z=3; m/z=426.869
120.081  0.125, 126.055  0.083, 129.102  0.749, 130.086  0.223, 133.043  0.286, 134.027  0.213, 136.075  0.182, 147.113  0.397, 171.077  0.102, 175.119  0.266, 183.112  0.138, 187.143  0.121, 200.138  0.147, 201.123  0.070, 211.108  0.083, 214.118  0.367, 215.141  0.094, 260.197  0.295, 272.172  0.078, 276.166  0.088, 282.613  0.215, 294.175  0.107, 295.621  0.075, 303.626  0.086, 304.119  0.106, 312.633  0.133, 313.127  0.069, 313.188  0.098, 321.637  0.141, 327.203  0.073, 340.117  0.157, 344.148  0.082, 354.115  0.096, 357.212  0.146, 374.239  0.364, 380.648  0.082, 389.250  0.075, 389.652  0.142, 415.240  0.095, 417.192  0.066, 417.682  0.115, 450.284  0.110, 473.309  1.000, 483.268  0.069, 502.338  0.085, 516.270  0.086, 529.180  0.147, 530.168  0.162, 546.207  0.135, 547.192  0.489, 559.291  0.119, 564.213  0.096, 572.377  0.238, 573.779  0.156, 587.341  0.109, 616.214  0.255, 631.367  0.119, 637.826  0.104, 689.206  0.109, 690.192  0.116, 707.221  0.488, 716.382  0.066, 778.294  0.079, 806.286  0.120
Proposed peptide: unassigned

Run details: This one is from Dicentrarchus labrax. Sample details: material: blood serum. Digested with trypsin. The peptides were measured on Orbitrap Exploris 480.